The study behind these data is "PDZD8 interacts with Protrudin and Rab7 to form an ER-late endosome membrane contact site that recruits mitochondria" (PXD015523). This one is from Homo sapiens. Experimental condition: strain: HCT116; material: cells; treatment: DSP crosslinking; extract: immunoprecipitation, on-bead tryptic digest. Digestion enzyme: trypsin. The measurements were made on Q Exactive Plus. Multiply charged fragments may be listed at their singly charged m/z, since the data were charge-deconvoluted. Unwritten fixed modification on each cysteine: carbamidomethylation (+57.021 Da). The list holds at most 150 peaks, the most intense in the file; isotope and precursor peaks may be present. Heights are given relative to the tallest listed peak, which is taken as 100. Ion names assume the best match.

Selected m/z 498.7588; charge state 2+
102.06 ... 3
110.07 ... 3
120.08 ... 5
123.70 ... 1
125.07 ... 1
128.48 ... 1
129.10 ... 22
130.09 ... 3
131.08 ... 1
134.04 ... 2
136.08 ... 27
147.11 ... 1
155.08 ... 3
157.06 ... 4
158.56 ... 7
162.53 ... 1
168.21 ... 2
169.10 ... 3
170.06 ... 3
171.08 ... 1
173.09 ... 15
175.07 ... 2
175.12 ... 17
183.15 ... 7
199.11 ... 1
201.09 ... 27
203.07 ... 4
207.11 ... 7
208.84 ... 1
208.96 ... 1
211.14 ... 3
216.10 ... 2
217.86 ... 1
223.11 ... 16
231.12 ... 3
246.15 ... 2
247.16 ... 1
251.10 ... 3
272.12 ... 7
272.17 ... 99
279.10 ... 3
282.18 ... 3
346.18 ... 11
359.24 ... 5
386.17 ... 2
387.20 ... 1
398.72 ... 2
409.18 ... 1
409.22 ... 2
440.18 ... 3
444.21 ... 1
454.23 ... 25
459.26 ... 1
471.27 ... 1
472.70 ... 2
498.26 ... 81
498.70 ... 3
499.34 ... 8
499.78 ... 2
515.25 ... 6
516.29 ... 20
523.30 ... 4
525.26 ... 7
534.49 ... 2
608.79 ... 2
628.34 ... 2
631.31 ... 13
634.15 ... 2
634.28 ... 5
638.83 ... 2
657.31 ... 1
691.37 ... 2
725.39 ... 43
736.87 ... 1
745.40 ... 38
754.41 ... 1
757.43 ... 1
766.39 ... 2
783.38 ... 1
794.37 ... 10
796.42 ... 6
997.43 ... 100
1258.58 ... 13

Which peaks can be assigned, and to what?
y1 175.12; y2 272.17; y3 387.20; y4 444.21; y5 515.25; y6 628.34; y7 725.39; y8 796.42; y8++ 398.72; b2 201.09; b3 272.12; y9-H2O++ 454.23; a2 173.09; int APL 282.18; imm. E 102.06

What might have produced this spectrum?
AEAPLAGDPR [99%]

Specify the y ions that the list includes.
y1, y2, y3, y4, y5, y6, y7 and y8.